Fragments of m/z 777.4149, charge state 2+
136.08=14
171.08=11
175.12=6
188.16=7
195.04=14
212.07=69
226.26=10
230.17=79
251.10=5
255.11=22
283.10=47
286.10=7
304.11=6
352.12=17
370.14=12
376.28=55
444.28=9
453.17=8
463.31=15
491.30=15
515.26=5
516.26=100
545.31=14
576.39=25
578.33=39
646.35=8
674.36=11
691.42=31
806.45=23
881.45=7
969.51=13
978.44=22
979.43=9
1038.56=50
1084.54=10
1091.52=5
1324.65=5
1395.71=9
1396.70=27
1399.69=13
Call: (tmt)-GGGDPYSDLSK(tmt) (very strong, 99%)
Molecular formula: C62[13C]8H110N14[15N]2O23
Mass error: +0.9 ppm
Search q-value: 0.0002
From protein: Metal transporter CNNM3 (CNNM3, Q8NE01)
Position in protein: 296-306
Measured neutral mass: 1552.815 Da
Stretches of unproven order: G1-D4, P5-S7
Matched peaks: 136.08 imm. Y; 230.17 whole tag; 376.28 y1; 463.31 y2; 516.26 b4; 576.39 y3; 691.42 y4; 978.44 b8; 1038.56 y7; 1091.52 b9

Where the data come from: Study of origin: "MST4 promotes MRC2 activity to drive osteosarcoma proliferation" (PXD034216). This one is from Homo sapiens. The digest was prepared with trypsin. Data were collected with HCD fragmentation on Orbitrap Fusion.